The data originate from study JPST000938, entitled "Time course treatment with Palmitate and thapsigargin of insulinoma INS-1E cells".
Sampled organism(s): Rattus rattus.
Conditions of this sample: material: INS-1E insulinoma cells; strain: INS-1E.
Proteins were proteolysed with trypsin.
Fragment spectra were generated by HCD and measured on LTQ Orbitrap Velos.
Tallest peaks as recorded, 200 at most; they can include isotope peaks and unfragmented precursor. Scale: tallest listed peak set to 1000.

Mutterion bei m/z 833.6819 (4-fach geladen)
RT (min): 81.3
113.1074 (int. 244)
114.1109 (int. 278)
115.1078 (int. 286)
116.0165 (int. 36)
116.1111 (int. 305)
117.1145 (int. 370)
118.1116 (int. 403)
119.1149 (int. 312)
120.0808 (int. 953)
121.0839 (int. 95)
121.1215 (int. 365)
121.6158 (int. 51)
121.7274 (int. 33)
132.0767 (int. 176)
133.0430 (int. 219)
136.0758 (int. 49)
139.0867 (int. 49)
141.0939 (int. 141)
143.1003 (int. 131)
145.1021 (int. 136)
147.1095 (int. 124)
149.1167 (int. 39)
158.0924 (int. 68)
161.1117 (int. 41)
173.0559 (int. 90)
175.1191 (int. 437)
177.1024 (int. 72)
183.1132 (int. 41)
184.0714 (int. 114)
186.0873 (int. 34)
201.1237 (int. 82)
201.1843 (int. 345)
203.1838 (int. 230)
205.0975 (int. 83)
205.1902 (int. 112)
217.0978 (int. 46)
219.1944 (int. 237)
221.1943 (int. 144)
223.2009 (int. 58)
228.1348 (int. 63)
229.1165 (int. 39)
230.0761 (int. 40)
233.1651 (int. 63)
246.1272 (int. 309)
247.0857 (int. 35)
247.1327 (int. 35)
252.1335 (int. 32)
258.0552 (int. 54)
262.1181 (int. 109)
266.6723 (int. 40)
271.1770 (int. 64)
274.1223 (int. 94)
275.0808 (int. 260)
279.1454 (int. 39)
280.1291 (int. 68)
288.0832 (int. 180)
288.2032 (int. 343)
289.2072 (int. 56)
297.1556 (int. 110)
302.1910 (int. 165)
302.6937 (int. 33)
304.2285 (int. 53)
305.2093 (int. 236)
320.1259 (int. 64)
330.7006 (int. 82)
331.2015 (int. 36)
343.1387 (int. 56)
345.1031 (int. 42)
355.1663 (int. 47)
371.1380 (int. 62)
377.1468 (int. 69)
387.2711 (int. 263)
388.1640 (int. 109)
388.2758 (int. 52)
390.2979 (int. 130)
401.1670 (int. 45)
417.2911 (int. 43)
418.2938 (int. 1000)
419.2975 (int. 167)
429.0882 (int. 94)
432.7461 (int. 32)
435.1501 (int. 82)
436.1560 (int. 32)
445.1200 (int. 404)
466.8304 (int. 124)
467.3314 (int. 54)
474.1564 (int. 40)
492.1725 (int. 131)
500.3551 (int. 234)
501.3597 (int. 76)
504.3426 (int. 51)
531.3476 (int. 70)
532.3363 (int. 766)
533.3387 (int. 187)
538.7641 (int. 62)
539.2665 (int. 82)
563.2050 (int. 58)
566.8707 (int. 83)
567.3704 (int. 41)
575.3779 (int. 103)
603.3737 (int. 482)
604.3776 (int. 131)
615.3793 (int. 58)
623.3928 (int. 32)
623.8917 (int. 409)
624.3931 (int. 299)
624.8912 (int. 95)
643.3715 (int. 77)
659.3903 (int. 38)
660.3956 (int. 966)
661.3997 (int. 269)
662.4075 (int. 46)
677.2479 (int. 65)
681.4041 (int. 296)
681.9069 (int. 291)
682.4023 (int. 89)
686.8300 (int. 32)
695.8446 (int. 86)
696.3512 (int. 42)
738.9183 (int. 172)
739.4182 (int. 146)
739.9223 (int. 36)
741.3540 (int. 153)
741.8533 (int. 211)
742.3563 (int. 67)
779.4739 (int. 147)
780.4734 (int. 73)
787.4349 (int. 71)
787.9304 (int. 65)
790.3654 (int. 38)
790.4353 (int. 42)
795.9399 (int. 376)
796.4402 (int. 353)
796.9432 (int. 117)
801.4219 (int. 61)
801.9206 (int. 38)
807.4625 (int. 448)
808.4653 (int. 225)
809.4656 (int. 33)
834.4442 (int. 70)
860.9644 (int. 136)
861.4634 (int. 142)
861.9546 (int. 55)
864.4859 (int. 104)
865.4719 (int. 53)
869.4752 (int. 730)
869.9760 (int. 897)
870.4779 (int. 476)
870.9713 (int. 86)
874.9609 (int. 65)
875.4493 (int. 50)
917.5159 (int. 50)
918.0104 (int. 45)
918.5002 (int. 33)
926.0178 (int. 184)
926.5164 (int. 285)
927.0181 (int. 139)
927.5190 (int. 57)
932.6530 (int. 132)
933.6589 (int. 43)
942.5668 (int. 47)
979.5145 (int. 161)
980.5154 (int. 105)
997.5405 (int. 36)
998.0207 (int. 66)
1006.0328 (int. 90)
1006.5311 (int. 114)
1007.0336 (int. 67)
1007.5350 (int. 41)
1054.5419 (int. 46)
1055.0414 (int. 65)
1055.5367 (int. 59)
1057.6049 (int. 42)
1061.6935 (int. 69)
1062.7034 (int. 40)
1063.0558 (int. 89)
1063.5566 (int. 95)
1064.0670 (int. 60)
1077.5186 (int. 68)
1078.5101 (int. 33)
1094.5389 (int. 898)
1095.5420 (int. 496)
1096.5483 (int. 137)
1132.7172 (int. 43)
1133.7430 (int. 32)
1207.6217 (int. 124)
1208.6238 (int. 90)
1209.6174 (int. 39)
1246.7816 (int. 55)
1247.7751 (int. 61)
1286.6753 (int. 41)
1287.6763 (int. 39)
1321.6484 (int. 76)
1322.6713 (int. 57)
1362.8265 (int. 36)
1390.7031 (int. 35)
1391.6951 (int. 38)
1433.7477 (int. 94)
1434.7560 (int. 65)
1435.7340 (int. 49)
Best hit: [iTRAQ8plex]-INAGFGDDLNC[Carbamidomethyl]IFNDDNAEK[iTRAQ8plex]LVLR
Estimated confidence: near certain, 99%
Mods: an iTRAQ 8-plex tag on the N-terminus, carbamidomethylation on C11 and an iTRAQ 8-plex tag on K20; Elemental formula: C131[13C]14H231N39[15N]2O46S; Calculated mass: 3330.7128 Da; Explained intensity: 75%; Cleavages seen: 23 of 23; Observed mass: 3330.698 Da
Annotation:
ion	m/z
tag reporter	113.1074
tag reporter	114.1109
tag reporter	115.1078
tag reporter	116.1111
tag reporter	117.1145
tag reporter	118.1116
tag reporter	119.1149
tag reporter	121.1215
imm C(cam)	133.0430
y1-NH3	158.0924
internal GD	173.0559
y1	175.1191
internal GF-CO	177.1024
internal NA	186.0873
internal DL-CO	201.1237
internal GF	205.0975
internal LN	228.1348
internal DL	229.1165
internal ND	230.0761
internal C[Carbamidomethyl]I-CO	246.1272
internal NC[Carbamidomethyl]-CO	247.0857
internal C[Carbamidomethyl]I-CO M+1	247.1327
internal FN	262.1181
y2-NH3	271.1770
internal C[Carbamidomethyl]I	274.1223
internal NC[Carbamidomethyl]	275.0808
internal GDD	288.0832
y2	288.2032
y2 M+1	289.2072
cleaved tag	305.2093
internal FGD	320.1259
internal NDD	345.1031
internal FND	377.1468
y3	387.2711
internal LNC[Carbamidomethyl]	388.1640
y3 M+1	388.2758
a1	390.2979
internal GDDL	401.1670
b1	418.2938
b1 M+1	419.2975
internal FGDD	435.1501
internal FGDD M+1	436.1560
y5²⁺	466.8304
y5²⁺ M+1	467.3314
internal FNDD	492.1725
y4	500.3551
y4 M+1	501.3597
a2	504.3426
y6²⁺	531.3476
b2	532.3363
b2 M+1	533.3387
y7²⁺	566.8707
y7²⁺ M+1	567.3704
a3	575.3779
b3	603.3737
b3 M+1	604.3776
y8-NH3²⁺	615.3793
y8²⁺	623.8917
y8²⁺ M+1	624.3931
y8²⁺ M+2	624.8912
b4-NH3	643.3715
b4	660.3956
b4 M+1	661.3997
b4 M+2	662.4075
y9²⁺	681.4041
y9²⁺ M+1	681.9069
y9²⁺ M+2	682.4023
y10²⁺	738.9183
y10²⁺ M+1	739.4182
y10²⁺ M+2	739.9223
a5	779.4739
a5 M+1	780.4734
y11-NH3²⁺	787.4349
y11-NH3²⁺ M+1	787.9304
b5-NH3	790.4353
y11²⁺	795.9399
y11²⁺ M+1	796.4402
y11²⁺ M+2	796.9432
b5	807.4625
b5 M+1	808.4653
b5 M+2	809.4656
y12-NH3²⁺	860.9644
y12-NH3²⁺ M+1	861.4634
y12-NH3²⁺ M+2	861.9546
b6	864.4859
y12²⁺	869.4752
y12²⁺ M+1	869.9760
y12²⁺ M+2	870.4779
y12²⁺ M+3	870.9713
y13²⁺	926.0178
y13²⁺ M+1	926.5164
y13²⁺ M+2	927.0181
y13²⁺ M+3	927.5190
y5	932.6530
y5 M+1	933.6589
b7	979.5145
b7 M+1	980.5154
y14²⁺	1006.0328
y14²⁺ M+1	1006.5311
y14²⁺ M+2	1007.0336
y14²⁺ M+3	1007.5350
y15-NH3²⁺	1054.5419
y15-NH3²⁺ M+1	1055.0414
y15-NH3²⁺ M+2	1055.5367
y6	1061.6935
y6 M+1	1062.7034
y15²⁺	1063.0558
y15²⁺ M+1	1063.5566
y15²⁺ M+2	1064.0670
b8-NH3	1077.5186
b8-NH3 M+1	1078.5101
b8	1094.5389
b8 M+1	1095.5420
b8 M+2	1096.5483
b9	1207.6217
b9 M+1	1208.6238
b9 M+2	1209.6174
y8	1246.7816
y8 M+1	1247.7751
y22-H2O²⁺	1391.6951